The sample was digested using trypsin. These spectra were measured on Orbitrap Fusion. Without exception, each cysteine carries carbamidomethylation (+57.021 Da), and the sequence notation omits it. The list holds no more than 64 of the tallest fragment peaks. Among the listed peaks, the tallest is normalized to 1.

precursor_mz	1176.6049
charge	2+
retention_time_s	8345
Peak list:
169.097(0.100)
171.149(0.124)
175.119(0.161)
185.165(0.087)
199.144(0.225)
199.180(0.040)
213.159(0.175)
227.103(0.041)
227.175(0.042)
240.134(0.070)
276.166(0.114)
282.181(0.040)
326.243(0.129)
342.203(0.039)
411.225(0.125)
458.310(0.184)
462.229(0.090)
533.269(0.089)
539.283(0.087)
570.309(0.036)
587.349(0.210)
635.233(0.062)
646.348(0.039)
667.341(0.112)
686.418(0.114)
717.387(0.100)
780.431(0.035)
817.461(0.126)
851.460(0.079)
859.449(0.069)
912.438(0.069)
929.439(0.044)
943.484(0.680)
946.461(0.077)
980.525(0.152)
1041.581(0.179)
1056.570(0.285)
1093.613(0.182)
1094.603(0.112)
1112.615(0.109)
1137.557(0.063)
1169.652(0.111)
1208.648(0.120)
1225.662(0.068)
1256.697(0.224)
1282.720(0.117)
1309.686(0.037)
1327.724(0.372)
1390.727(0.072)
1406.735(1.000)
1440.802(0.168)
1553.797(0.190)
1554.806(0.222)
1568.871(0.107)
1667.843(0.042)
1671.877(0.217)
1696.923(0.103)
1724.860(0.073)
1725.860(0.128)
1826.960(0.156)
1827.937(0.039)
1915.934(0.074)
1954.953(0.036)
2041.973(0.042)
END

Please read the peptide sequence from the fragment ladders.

A neutral mass of 2351.195 Da follows from the precursor at m/z 1176.6049 with charge 2+.

y-ion ladder, read starting at the C-terminus, from H2O plus a proton (19.018):
y1 175.119: +156.101 = R
y? 458.310: +283.191 = an unresolved gap
y? 587.349: +129.039 = E
y? 686.418: +99.069 = V
y? 817.461: +131.043 = M
y? 980.525: +163.064 = Y
y? 1093.613: +113.088 = L/I
y? 1208.648: +115.035 = D
y? 1309.686: +101.038 = T
y? 1406.735: +97.049 = P
y? 1553.797: +147.062 = F
y? 1667.843: +114.046 = N
y? 1724.860: +57.017 = G
Subtracting the last y ion from MH+: 627.34 = an unresolved gap

b series, reading in from the N-terminus, initial value a proton (1.007):
b2 199.144: +198.137 = perhaps V + V
b? 946.461: +747.317 = an unresolved gap

Given the precursor mass, the b ion at 199.144 and the y ion at 1724.860 break bonds that are 429.21 apart: an unresolved gap

Reading, N- to C-terminus: <gap 198.137><gap 429.21>GNFPTDLYMVE<gap 283.191>R (unresolved stretches are given as masses). L = Leu or Ile.

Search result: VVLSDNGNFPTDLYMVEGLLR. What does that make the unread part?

VV weighs 198.137, for the gap of 198.137.
LSDN weighs 429.186, for the gap of 429.21.
GLL weighs 283.190, for the gap of 283.191.
The peptide's calculated mass is 2351.183 Da.

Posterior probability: 90%
Fragment matches: 171.149 (a2); 175.119 (y1); 199.144 (b2); 458.310 (y4); 587.349 (y5); 646.348 (y11-H2O++); 667.341 (b7-H2O); 686.418 (y6); 817.461 (y7); 929.439 (b9-NH3); 946.461 (b9); 980.525 (y8); 1093.613 (y9); 1208.648 (y10); 1309.686 (y11); 1406.735 (y12); 1553.797 (y13); 1554.806 (y13 isotope); 1667.843 (y14); 1724.860 (y15); 1725.860 (y15 isotope)